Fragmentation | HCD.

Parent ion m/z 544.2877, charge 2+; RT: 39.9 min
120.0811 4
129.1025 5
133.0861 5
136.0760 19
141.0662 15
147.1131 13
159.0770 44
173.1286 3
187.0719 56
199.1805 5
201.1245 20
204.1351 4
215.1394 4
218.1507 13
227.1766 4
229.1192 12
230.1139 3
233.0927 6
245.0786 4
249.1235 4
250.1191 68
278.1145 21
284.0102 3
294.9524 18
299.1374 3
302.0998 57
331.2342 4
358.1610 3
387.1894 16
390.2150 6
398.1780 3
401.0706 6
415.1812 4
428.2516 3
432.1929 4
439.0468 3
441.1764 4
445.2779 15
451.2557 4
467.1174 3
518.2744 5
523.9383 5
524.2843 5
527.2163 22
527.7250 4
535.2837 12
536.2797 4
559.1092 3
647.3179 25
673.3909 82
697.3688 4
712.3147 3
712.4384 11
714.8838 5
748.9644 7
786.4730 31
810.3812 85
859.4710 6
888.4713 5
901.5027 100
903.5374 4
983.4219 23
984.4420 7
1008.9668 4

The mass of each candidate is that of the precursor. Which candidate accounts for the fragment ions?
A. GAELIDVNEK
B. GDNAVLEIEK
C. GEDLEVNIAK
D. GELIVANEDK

Pick C, GEDLEVNIAK. Matches (b and y ions) = 1 for A, 2 for B, 11 for C and 4 for D.

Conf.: secure
Assigned peaks:
901.5027  y8
673.3909  y6
302.0998  b3
187.0719  b2
159.0770  a2
786.4730  y7
201.1245  y2-NH3
387.1894  a4
445.2779  y4
218.1507  y2
147.1131  y1
535.2837  parent-H2O++
229.1192  int. DL
129.1025  y1-H2O
451.2557  y8++
331.2342  y3
415.1812  b4
245.0786  int. ED
358.1610  int. EDL
428.2516  y4-NH3